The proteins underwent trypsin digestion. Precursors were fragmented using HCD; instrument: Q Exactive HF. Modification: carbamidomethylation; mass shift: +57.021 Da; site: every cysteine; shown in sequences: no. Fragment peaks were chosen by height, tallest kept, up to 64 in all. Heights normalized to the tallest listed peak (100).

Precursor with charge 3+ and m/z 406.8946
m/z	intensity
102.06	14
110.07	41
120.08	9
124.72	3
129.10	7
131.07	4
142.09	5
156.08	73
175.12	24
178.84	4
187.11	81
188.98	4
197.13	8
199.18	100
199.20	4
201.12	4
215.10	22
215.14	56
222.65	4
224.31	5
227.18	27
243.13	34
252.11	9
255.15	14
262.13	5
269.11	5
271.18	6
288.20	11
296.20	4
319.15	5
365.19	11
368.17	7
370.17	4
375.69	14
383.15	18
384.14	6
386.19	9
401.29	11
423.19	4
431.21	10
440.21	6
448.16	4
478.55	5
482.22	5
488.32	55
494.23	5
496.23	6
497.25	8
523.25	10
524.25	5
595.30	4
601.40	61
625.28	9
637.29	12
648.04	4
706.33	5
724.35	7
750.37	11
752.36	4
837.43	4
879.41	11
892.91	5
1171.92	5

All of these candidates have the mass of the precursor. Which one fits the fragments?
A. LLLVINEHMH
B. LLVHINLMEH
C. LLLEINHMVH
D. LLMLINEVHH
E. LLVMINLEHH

The answer is C. The b and y ions that match come to 4 for A, 2 for B, 12 for C, 2 for D and 2 for E.

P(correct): 99%
Peaks accounted for: 156.08 y1 +H; 255.15 y2 +V; 386.19 y3 +M; 523.25 y4 +H; 262.13 y4²⁺; 637.29 y5 +N; 319.15 y5²⁺; 750.37 y6 +I; 375.69 y6²⁺; 879.41 y7 +E; 440.21 y7²⁺; 227.18 b2 +LL; 368.17 y3-H2O; 431.21 y7-H2O²⁺; 199.18 a2; 365.19 internal INH; 383.15 internal NHM; 482.22 internal NHMV; 496.23 internal INHM; 102.06 immonium E; 110.07 immonium H